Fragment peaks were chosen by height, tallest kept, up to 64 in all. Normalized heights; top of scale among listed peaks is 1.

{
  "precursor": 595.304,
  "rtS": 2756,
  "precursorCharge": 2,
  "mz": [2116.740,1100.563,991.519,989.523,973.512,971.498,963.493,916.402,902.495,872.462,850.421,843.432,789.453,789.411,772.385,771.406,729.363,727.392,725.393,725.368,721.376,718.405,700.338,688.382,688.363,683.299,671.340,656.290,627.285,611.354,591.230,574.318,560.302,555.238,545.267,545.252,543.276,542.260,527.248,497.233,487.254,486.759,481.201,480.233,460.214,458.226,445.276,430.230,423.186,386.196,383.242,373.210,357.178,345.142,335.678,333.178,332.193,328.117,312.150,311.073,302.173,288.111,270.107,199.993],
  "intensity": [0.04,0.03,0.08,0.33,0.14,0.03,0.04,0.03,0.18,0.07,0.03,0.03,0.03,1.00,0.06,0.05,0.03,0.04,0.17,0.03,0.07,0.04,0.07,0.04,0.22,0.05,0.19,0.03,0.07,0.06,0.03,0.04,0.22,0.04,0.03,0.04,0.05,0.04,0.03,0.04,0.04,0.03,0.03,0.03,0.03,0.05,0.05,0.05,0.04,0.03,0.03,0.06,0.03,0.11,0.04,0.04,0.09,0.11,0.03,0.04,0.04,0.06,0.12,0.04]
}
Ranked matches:
* AESITQDLNAK, confident
Formula: C49H84N14O20 | Theoretical neutral mass: 1188.5986 Da | Share of listed intensity explained: 58% | Protein: Protein lsd90 (lsd90, A9ZLL8) | Observed mass: 1188.593 Da | Stretches of unproven order: A1-E2, N9-K11
Fragment assignments:
y3	332.19
y4	445.28
y5	560.30
y6	688.36
y7	789.41
y8	902.50
y9	989.52
y5-NH3	543.28
y6-NH3	671.34
y6-H2O^2	335.68
y7-H2O	771.41
y7-NH3	772.39
y9-NH3^2	486.76
y10-H2O	1100.56
b3-H2O	270.11
internal-SIT	302.17
internal-TQD	345.14
internal-QDL	357.18
internal-SITQ	430.23
internal-ITQD	458.23

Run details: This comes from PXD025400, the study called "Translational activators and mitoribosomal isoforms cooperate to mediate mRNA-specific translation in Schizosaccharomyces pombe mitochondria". Organism: Schizosaccharomyces pombe 927. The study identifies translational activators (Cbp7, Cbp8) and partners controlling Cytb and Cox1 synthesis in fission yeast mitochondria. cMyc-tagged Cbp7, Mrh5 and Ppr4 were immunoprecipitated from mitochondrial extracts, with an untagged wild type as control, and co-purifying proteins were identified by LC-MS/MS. Conditions of this sample: material: mitochondria; extract: anti-cMyc immunoprecipitate. Proteolysis was carried out with trypsin. Data acquired on timsTOF Pro.